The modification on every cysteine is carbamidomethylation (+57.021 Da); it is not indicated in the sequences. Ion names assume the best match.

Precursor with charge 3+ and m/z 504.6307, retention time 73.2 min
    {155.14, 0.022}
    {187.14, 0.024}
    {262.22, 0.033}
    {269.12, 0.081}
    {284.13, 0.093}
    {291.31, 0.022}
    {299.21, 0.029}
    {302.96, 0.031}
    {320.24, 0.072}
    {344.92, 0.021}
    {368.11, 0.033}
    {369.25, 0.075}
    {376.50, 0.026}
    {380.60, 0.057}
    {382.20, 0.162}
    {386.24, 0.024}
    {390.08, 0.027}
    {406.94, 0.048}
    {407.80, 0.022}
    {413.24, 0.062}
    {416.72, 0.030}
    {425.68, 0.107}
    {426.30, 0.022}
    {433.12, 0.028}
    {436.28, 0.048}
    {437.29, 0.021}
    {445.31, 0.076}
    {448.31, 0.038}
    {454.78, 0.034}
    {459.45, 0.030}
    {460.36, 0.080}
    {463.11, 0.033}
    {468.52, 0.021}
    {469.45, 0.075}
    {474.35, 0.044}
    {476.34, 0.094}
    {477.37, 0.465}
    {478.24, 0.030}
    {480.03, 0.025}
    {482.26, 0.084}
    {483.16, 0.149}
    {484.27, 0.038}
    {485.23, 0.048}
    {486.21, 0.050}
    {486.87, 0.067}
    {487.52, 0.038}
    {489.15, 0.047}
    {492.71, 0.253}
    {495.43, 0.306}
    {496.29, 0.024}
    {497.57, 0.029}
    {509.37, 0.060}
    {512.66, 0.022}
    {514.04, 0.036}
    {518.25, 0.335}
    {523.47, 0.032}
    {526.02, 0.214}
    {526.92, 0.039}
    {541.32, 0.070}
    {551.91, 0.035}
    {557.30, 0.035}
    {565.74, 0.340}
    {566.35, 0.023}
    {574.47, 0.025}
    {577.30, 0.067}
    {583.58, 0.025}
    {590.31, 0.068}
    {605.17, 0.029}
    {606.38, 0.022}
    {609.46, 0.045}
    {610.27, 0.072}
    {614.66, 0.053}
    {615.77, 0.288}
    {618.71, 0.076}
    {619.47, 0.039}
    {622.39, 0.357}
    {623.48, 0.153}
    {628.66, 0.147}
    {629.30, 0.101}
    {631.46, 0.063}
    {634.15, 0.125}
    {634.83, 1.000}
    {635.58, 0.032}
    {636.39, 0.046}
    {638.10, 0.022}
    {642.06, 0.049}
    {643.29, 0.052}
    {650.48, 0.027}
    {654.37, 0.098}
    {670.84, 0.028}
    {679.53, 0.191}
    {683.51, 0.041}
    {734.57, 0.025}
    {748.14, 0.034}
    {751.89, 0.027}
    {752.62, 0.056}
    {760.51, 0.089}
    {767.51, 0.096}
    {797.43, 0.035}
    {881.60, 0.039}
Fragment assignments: y1 +K(+8.01) (155.14), y2 +N (269.12), y3 +I (382.20), y4 +L (495.43), y5 +Q (623.48), y7 +EE (881.60), y9^2+ +PG (518.25), b4 (477.37), b5 +P (574.47), b6 +G (631.46), b7 +E (760.51), b10^2+ +EQL (565.74), b11^2+ +I (622.39), b4-17 (460.36), b12^2+ or y12-18^2+ (679.53), b4 13C (478.24), y4 13C (496.29)
Call: K(+8.01)LNIPGEEQLINK(+8.01) (99%)
Elemental formula: C54[13C]12H114N14[15N]4O21 | Theoretical neutral mass: 1510.8690 Da | Mass error: +0.8 ppm | Explained intensity: 33% | Bond coverage: 9 of 12 | From protein: Alkyl hydroperoxide reductase subunit F (ahpF, P66012) | Protein positions: 318-330 | Observed mass: 1510.870 Da

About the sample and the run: Origin (species): Staphylococcus aureus subsp. aureus str. Newman. Proteins were digested with trypsin. These are CID spectra. Low-resolution MS/MS; allow 0.5 m/z on fragment masses.